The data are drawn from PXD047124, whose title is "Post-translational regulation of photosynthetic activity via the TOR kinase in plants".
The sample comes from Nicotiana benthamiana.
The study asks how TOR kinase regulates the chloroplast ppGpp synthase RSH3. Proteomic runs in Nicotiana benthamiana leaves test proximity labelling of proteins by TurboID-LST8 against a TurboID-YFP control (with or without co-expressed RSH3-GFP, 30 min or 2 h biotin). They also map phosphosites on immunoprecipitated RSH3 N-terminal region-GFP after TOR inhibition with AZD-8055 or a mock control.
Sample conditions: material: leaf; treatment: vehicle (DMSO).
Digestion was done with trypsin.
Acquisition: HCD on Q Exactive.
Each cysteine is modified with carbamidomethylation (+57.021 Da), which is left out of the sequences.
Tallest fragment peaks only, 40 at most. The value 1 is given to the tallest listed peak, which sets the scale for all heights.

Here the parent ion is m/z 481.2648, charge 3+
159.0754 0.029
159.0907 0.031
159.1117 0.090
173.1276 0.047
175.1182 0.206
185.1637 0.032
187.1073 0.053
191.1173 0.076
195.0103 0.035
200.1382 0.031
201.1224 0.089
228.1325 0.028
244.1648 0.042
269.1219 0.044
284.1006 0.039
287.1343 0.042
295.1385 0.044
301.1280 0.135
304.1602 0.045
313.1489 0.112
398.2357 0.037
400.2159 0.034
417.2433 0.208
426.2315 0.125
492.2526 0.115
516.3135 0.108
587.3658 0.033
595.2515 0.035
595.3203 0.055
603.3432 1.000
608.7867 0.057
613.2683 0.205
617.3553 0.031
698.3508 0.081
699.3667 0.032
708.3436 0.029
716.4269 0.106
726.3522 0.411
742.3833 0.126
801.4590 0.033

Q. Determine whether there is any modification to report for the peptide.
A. The answer is no.

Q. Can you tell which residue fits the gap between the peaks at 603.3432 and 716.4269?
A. The residue matching the gap of 113.0837 is leucine or isoleucine (L/I), residue mass 113.0841.

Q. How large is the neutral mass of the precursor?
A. In daltons, 1440.773, from (m/z − 1.00728) × 3.

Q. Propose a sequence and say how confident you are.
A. {"YHPTNLISVIER": 0.99}

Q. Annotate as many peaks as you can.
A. 159.1117 is int(SV-CO), 173.1276 is int(IS-CO), 175.1182 is y1, 187.1073 is int(SV), 200.1382 is int(NL-CO), 201.1224 is int(IS), 228.1325 is int(NL), 287.1343 is y2-NH3, 295.1385 is int(PTN-H2O), 301.1280 is b2, 304.1602 is y2, 313.1489 is int(PTN), 400.2159 is y3-NH3, 417.2433 is y3, 426.2315 is int(PTNL), 516.3135 is y4, 603.3432 is y5, 613.2683 is b5, 708.3436 is b6-H2O, 716.4269 is y6, 726.3522 is b6

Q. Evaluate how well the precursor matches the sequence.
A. Expected m/z 481.2648; deviation 0.0 ppm.

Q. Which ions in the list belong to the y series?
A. y1, y2, y3, y4, y5 and y6.

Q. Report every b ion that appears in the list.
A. b2, b5 and b6.